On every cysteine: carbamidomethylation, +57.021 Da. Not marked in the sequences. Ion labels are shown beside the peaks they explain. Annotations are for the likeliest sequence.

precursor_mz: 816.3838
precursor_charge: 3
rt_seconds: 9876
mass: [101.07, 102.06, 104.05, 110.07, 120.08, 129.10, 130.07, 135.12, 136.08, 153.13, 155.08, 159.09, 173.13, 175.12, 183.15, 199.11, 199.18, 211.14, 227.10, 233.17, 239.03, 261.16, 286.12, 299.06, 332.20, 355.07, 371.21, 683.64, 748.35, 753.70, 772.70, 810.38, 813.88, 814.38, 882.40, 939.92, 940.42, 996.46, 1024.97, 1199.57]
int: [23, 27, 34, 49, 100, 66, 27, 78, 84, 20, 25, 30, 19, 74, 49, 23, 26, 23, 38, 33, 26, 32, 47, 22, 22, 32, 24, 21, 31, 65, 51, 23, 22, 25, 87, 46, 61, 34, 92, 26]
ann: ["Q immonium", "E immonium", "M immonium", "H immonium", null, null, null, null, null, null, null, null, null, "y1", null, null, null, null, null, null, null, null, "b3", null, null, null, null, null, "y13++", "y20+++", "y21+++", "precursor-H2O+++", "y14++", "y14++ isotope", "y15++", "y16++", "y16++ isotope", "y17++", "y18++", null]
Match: MGPLGLDHMASSIERMGQTMER 90%
Modifications: none
Calculated mass: 2446.1225 Da
Cleavages seen: 10 of 21
Taxon: Homo sapiens
Precursor neutral mass: 2446.130 Da
Residues the ladder does not order: A10-E21

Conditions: The origin of the sample is Homo sapiens. Proteomic profiling of the brain-metastatic breast cancer cell line 231-BR, looking for biomarkers and therapeutic targets of brain metastasis. The runs appear to be fractions or samples (S1-S4) with replicate injections. Q-Exactive Plus LC-MS/MS proteomics of cell lysate; S1-S4 are fractions or sample sets, with 'Neg' and 'Pos' probably denoting set labels. The proteins had been digested by trypsin. Note that fragmentation was by HCD.